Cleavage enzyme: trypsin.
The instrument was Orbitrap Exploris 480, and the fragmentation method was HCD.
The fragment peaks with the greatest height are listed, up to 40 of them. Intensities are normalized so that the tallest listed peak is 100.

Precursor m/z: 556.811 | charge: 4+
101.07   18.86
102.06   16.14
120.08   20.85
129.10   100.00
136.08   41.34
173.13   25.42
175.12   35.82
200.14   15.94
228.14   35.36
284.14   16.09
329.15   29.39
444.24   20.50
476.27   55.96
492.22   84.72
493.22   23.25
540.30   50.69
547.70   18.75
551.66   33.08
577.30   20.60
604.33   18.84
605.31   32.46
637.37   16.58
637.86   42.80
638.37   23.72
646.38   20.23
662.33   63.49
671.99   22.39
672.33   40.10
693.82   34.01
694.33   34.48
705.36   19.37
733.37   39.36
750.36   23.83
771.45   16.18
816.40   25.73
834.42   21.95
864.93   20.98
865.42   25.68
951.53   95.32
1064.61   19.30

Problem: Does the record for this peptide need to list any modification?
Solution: Nope.

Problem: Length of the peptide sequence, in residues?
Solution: 20 residues.

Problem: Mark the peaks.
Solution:
m/z 101.07: imm Q
m/z 102.06: imm E
m/z 129.10: y1-18
m/z 136.08: imm Y
m/z 200.14: internal VQ-28
m/z 228.14: internal VQ
m/z 329.15: b3
m/z 476.27: y8^2
m/z 492.22: b4
m/z 604.33: y5
m/z 605.31: b5
m/z 637.37: y11-18^2
m/z 637.86: y11-17^2
m/z 646.38: y11^2
m/z 662.33: b6
m/z 733.37: b7
m/z 816.40: b8-18
m/z 834.42: b8
m/z 951.53: y8
m/z 1064.61: y9

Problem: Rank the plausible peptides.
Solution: {"RGDYLGATVQVIPHITNEIK": "99%"}

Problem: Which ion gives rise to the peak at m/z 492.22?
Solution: The annotation at m/z 492.22 is b4, which stands for the first 4 residues (RGDY), charge 1+.

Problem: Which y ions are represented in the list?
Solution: y5, y8, y9 and y11.